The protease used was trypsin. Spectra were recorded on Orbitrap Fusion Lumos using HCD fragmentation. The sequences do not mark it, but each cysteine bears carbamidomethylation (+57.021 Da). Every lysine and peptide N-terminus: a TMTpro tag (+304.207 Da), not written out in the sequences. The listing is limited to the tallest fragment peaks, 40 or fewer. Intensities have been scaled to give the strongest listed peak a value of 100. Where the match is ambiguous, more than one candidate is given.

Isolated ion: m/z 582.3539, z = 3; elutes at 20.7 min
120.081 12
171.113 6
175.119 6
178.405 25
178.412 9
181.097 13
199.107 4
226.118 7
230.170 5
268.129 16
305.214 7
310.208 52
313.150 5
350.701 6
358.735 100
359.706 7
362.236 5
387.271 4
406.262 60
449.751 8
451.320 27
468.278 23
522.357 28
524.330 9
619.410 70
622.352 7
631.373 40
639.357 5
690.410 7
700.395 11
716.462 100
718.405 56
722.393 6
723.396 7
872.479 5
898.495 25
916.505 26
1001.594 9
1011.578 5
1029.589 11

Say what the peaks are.
mz,ion
451.320,y1+ +K
522.357,y2+ +A
619.410,y3+ +P
310.208,y3++
716.462,y4+ +P
358.735,y4++
406.262,b1+ +T
631.373,b3+ +PQ
718.405,b4+ +S
916.505,b6+ +PT
1029.589,b7+ +L
700.395,b4-H2O+
898.495,b6-H2O+
1011.578,b7-H2O+
690.410,a4+
1001.594,a7+
171.113,int PT-CO
181.097,int PT-H2O
199.107,int PT
226.118,int PQ
313.150,int PQS
305.214,intact tag

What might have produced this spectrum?
TPQSPTLPPAK 99%

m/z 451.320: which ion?
The signal at m/z 451.320 corresponds to y1+, namely the last residue (K), charge 1+.

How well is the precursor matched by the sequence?
Theoretical m/z 582.3533; mass error +1.1 ppm.